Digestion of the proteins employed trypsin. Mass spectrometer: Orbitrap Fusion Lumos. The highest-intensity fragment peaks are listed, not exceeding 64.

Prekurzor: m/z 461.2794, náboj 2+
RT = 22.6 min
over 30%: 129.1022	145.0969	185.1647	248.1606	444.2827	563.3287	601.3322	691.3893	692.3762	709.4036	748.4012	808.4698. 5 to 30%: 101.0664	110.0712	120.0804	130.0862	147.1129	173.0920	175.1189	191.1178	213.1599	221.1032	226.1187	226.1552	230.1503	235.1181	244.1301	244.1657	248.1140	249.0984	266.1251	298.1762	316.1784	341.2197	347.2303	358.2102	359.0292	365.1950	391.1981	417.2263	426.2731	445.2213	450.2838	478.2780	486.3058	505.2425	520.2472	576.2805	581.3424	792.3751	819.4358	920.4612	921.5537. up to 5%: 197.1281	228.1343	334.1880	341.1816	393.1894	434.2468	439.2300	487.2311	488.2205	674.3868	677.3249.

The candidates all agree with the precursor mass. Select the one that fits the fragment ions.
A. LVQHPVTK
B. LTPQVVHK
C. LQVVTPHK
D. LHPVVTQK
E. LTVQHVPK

A, peptide LVQHPVTK. A count of matched b and y ions gives 10 for A, 2 for B, 4 for C, 2 for D and 3 for E.

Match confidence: firm
Peak assignments: 444.2827 -> y4+, 185.1647 -> a2+, 692.3762 -> y6-NH3+, 691.3893 -> y6-H2O+, 709.4036 -> y6+, 808.4698 -> y7+, 563.3287 -> y5-H2O+, 129.1022 -> y1-H2O+, 248.1606 -> y2+, 581.3424 -> y5+, 147.1129 -> y1+, 213.1599 -> b2+, 130.0862 -> y1-NH3+, 110.0712 -> imm H, 921.5537 -> precursor+, 478.2780 -> b4+, 450.2838 -> a4+, 365.1950 -> internal VQH, 235.1181 -> internal HP, 266.1251 -> internal QH, 298.1762 -> internal PVT, 426.2731 -> y4-H2O+, 230.1503 -> y2-H2O+, 347.2303 -> y3+, 341.2197 -> b3+, 197.1281 -> internal PV, 334.1880 -> internal HPV, 228.1343 -> internal VQ
Likely interfering peptide: TAFDKNPK (2+, m/z 460.75): 173.0920 -> b2+, 244.1657 -> y2+, 358.2102 -> y3+, 486.3058 -> y4+, 601.3322 -> y5+, 677.3249 -> b6+, 748.4012 -> y6+, 819.4358 -> y7+